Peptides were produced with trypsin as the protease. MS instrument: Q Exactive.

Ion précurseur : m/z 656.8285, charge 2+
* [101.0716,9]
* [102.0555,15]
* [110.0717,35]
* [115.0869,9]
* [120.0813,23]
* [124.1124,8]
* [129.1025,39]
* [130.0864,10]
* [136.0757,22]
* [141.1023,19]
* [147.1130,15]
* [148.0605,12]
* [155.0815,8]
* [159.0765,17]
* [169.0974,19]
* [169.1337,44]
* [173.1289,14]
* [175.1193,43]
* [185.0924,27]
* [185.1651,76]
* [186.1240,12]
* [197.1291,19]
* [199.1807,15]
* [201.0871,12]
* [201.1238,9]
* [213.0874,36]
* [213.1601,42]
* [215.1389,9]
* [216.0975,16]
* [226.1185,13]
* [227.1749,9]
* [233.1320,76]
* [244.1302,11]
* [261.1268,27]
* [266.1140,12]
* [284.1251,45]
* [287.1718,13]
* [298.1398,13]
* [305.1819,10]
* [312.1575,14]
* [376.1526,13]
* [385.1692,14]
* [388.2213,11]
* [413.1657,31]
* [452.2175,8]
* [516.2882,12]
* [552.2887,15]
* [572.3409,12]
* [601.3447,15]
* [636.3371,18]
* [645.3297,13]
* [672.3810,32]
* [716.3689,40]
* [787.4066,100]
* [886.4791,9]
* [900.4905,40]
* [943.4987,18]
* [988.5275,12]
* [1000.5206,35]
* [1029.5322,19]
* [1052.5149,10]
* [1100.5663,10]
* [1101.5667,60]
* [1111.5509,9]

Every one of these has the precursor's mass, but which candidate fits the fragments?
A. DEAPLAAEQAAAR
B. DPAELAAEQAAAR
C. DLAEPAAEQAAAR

Option B: DPAELAAEQAAAR. Counting the matched b and y ions gives 7 for A, 11 for B and 5 for C.

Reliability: almost certain
Labelled peaks: 101.0716 is immonium Q, 102.0555 is immonium E, 175.1193 is y1, 185.0924 is a2, 213.0874 is b2, 266.1140 is b3-H2O, 284.1251 is b3, 298.1398 is PAE internal, 385.1692 is a4, 413.1657 is b4, 516.2882 is y5, 645.3297 is y6, 716.3689 is y7, 787.4066 is y8, 900.4905 is y9, 1029.5322 is y10, 1100.5663 is y11